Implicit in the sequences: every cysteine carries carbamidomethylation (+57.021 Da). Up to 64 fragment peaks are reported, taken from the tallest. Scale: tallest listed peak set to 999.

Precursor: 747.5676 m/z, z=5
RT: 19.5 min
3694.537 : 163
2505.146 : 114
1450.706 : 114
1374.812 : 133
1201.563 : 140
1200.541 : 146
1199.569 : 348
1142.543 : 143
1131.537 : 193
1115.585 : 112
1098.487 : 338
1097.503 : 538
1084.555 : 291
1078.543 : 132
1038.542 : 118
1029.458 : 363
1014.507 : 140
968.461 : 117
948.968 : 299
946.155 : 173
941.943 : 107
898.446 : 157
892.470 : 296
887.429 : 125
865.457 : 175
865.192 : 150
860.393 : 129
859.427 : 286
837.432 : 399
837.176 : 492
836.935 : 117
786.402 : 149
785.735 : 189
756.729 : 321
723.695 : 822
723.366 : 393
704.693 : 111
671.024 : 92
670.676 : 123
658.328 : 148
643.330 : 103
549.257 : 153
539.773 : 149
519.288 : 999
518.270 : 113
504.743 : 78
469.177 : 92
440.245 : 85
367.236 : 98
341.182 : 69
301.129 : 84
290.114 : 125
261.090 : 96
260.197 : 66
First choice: EMEPLYHFLGYSVGTITASVRDDDERLEIYSK
Assignment confidence: 0.60
Next best: none found
Labelled peaks:
  519.288 y8++
  898.446 y15++
  948.968 y16++
  670.676 y17+++
  1084.555 y19++
  723.366 y19+++
  261.090 b2+
  469.177 b4-H2O+
  1029.458 b8-H2O+
  1142.543 b9-H2O+
  1199.569 b10-H2O+
  723.695 y19+++ isotope

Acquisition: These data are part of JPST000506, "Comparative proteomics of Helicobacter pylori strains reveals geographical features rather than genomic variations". The sample: organism: Helicobacter pylori. Protein cleavage by trypsin.